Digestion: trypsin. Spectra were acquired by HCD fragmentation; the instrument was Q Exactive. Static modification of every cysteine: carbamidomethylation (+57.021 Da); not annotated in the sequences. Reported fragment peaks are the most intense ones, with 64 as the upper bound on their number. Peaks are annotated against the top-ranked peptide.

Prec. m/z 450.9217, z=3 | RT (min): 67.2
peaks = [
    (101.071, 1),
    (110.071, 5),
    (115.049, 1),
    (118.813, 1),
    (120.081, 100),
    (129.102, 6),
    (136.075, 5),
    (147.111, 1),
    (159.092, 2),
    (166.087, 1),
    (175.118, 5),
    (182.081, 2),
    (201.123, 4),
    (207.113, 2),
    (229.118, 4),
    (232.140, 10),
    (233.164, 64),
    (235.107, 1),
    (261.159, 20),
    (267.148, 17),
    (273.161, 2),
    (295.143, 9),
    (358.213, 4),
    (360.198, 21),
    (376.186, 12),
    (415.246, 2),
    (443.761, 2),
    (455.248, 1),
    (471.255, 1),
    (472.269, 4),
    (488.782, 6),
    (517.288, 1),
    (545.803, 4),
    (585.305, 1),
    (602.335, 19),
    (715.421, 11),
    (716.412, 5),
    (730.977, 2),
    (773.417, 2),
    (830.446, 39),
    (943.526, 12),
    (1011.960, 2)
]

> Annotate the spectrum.
imm(F) at 120.08, a2 at 233.16, y6 at 830.45, y3 at 360.20, b2 at 261.16, y4 at 602.34, int FF-CO at 267.15, int FLD at 376.19, y7 at 943.53, y5 at 715.42, y2 at 232.14, int FF at 295.14, y1 at 175.12, y7^2 at 472.27, int LD at 229.12, y5^2 at 358.21, int LD-CO at 201.12, y8^2 at 545.80, y4-NH3 at 585.31, int DLK[+114.0429] at 471.26, imm(Q) at 101.07

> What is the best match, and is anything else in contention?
{"LFFLDLK[+114.0429]QGR": "99%"}